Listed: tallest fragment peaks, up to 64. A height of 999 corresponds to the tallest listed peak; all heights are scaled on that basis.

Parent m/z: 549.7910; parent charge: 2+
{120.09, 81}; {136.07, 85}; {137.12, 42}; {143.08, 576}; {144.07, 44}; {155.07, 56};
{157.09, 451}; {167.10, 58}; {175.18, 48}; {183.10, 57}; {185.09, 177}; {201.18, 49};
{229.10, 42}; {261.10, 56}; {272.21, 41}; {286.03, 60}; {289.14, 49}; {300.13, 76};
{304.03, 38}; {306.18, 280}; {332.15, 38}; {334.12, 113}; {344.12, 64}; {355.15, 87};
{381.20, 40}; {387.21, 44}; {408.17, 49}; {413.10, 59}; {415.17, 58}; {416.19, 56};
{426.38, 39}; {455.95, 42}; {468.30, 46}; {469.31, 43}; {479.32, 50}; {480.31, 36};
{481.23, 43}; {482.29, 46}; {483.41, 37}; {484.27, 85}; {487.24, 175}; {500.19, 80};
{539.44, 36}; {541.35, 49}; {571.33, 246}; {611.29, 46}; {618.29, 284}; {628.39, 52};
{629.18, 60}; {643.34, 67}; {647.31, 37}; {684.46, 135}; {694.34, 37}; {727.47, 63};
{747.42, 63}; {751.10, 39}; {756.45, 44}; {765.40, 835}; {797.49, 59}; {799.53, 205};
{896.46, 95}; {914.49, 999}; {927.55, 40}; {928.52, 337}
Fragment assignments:
155.07,y1
157.09,a2
167.10,b2-H2O
185.09,b2
272.21,a3
300.13,b3
355.15,y3
387.21,a4
415.17,b4
484.27,y4
571.33,y5
684.46,y6
799.53,y7
896.46,y8-H2O
914.49,y8
Sequences that fit:
* ALDDISESIK[Label:13C(6)15N(2)]: 99%
Modified residues: a heavy SILAC label on K10 | Chemical formula: C40[13C]6H79N9[15N]2O19 | Error: -1.9 ppm | Explained intensity: 37% | Bond coverage: 7 of 9 | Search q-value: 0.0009 | Source protein: Oligoribonuclease, mitochondrial (REXO2, Q9Y3B8) | Stretches of unproven order: A1-L2, S8-I9

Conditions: The sample under study is from Homo sapiens. SILAC-labelled HEK293 Flp-In T-REx cells, siRNA knockdown for 72 h, equal lysate amounts mixed, urea lysis, reduction/alkylation, tryptic in-solution digestion; Vanquish Neo UHPLC coupled to Orbitrap Ascend Tribrid. Experimental condition: strain: HEK293 Flp-In T-REx; material: whole cell lysate; medium: SILAC DMEM high glucose with 10% dialyzed FBS; time: 72 h after siRNA transfection; silac mix: TRABD siRNA versus non-targeting siRNA. The digestion used trypsin. Which instrument and fragmentation? Orbitrap Ascend and HCD. MS2 resolution: low (0.5 m/z tolerance).